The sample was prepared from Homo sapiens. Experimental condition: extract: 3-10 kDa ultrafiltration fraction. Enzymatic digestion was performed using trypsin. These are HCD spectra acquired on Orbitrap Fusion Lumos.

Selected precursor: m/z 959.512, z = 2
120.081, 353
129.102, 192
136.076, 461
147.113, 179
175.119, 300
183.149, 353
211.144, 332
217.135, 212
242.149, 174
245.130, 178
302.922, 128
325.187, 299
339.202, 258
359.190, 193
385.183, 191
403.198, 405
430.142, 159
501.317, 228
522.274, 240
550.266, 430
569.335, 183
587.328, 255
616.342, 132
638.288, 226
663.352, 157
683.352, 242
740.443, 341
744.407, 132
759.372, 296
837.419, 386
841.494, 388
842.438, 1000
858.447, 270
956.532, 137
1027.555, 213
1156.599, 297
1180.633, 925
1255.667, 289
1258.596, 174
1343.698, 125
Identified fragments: 120.081 (immonium F), 175.119 (y1), 217.135 (a2), 245.130 (b2), 385.183 (b4-H2O), 403.198 (b4), 522.274 (a5), 550.266 (b5), 663.352 (b6), 740.443 (y7), 744.407 (b7-H2O), 841.494 (y8), 1027.555 (y10), 1156.599 (y11), 1255.667 (y12)
Leading candidate: [Delta:H(2)C(2)]-AFTGFIVEADTPGIQIGR (very likely)
Calculated monoisotopic mass: 1916.9996 Da
Matched intensity: 36%
Bond coverage: 9 of 17
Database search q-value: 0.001
From protein: Medium-chain specific acyl-CoA dehydrogenase, mitochondrial (ACADM, P11310)
Protein's organism: Homo sapiens
Precursor neutral mass: 1917.009 Da